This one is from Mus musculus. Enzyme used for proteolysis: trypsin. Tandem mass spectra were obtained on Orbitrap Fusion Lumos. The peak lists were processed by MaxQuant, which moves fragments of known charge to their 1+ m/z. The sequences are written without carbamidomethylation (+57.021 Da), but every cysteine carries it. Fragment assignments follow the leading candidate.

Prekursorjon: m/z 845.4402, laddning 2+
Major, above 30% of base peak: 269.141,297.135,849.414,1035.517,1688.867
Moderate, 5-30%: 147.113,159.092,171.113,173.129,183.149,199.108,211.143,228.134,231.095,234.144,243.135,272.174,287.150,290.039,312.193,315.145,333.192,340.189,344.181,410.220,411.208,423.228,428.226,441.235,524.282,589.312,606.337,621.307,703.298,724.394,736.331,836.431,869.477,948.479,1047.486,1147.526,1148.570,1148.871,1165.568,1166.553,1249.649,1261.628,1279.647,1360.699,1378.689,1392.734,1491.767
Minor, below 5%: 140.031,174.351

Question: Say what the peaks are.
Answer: y1 147.113 | y2 234.144 | y5 621.307 | y6 736.331 | y7 849.414 | y8 948.479 | y9 1035.517 | y11 1249.649 | y12 1378.689 | y13 1491.767 | b2 199.108 | b3 312.193 | b4 441.235 | b4-H2O 423.228 | b7-H2O 724.394 | a2 171.113 | precursor-H2O 2+ 836.431 | int(PLE) 340.189 | int(LET) 344.181

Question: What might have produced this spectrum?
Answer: TPLETLSVIDCNLSK
Reliability: 99%

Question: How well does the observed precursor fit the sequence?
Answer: The deviation from the calculated m/z of 845.4400 is +0.2 ppm.

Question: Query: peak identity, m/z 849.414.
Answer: m/z 849.414 is identified as y7, representing the last 7 residues (IDCNLSK), charge 1+.

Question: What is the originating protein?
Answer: Preferentially expressed antigen in melanoma-like protein 1 (Pramel1, Q99MW3), residues 291 to 305.